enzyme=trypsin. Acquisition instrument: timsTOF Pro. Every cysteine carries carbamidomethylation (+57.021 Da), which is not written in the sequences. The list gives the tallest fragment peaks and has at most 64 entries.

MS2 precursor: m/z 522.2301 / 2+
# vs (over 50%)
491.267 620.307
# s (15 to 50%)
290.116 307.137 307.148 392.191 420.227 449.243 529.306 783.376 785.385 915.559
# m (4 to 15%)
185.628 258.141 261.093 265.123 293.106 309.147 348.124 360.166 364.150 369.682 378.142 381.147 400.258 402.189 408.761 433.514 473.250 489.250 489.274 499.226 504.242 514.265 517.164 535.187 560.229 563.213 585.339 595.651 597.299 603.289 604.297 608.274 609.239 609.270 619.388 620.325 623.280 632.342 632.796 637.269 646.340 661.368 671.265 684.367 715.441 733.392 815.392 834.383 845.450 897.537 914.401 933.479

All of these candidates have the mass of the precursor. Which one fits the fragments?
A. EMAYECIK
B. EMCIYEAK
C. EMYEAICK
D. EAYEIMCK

Candidate C. b and y ions with a match: 5 for A, 4 for B, 8 for C and 3 for D.

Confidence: 99%
Annotated peaks:
620.307  y5
491.267  y4
783.376  y6
307.148  y2
420.227  y3
392.191  y6++
290.116  y2-NH3
914.401  y7
535.187  b4-H2O
261.093  b2
603.289  y5-NH3
364.150  int(YEA)